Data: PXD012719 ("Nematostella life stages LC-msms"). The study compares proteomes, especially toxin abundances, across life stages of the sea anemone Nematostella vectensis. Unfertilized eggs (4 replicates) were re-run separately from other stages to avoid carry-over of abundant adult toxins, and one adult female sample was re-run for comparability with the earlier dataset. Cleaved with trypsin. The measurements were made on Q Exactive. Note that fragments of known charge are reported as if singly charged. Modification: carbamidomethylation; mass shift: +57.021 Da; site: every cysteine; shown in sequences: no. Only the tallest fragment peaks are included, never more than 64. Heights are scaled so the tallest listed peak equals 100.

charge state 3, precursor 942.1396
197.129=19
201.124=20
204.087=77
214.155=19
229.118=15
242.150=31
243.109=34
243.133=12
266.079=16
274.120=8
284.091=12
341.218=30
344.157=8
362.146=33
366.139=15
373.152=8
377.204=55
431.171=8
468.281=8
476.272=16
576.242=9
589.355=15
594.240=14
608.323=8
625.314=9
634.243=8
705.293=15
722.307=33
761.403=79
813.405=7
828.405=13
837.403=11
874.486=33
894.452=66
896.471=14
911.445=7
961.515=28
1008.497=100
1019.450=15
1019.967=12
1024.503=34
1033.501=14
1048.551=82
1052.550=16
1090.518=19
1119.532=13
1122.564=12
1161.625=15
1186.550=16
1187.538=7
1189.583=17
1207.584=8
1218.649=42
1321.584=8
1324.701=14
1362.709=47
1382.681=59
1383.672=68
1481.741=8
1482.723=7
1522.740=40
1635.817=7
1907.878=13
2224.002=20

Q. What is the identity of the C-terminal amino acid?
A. Lysine, written K.

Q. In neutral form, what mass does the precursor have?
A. Neutral mass = 3 × (m/z − 1.00728) = 2823.397 Da.

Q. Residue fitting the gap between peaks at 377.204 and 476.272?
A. Taking the difference yields 99.068, in agreement with valine (V), residue mass 99.068.

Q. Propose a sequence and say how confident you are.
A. NQTSYQPTIGVICGSGLSSLGDLVTEK
Conf.: 0.99

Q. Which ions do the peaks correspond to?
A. y3 (377.204), y4 (476.272), y5 (589.355), y7 (761.403), y8 (874.486), y9 (961.515), y10 (1048.551), y11 (1161.625), y12 (1218.649), y14 (1362.709), y15 (1522.740), y16 (1635.817), y18²⁺ (896.471), b2 (243.109), b3 (344.157), b5 (594.240), b6 (722.307), b9 (1033.501), b10 (1090.518), b11 (1189.583), b5-H2O (576.242), b6-NH3 (705.293), internal LS (201.124), internal DL (229.118), internal IC (274.120), internal PTIGV (468.281)

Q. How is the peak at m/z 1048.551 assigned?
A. m/z 1048.551 represents y10, namely the last 10 residues (SSLGDLVTEK), charge 1+.

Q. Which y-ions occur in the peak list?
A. y3, y4, y5, y7, y8, y9, y10, y11, y12, y14, y15, y16 and y18.

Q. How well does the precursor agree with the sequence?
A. Using the theoretical m/z of 942.1393, one obtains an error of +0.3 ppm.